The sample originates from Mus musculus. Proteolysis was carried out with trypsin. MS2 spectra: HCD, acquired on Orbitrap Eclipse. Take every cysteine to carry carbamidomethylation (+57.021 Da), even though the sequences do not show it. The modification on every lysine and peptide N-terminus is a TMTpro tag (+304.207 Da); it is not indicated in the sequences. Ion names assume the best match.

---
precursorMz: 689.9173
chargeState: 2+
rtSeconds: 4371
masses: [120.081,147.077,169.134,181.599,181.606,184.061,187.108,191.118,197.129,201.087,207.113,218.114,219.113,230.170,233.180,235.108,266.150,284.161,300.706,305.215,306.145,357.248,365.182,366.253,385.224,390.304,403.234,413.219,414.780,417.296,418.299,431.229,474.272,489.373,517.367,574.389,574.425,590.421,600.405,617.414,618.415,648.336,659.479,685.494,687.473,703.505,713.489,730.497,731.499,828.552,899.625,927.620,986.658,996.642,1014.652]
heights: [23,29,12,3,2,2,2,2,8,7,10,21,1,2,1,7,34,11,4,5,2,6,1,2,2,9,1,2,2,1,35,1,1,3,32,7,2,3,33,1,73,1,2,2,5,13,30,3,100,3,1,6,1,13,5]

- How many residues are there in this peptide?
  The peptide has 10 residues.

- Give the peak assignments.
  {"731.499": "b4", "618.415": "b3", "418.299": "b1", "266.150": "int PVS-H2O", "600.405": "b3-H2O", "517.367": "b2", "713.489": "b4-H2O", "147.077": "y1", "120.081": "immonium F", "218.114": "y2", "703.505": "a4", "996.642": "b7-H2O", "169.134": "int PV-CO", "284.161": "int PVS", "207.113": "int SF-CO", "390.304": "a1", "197.129": "int PV", "201.087": "y2-NH3", "235.108": "int SF", "927.620": "b6", "305.215": "whole tag", "1014.652": "b7", "489.373": "a2", "828.552": "b5", "590.421": "a3", "306.145": "int SFA", "191.118": "int FA-CO", "187.108": "int VS", "899.625": "a6", "986.658": "a7", "365.182": "y3", "219.113": "int FA", "648.336": "y6", "431.229": "int PVSF"}

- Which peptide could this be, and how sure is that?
  LVTLPVSFAQ [near certain]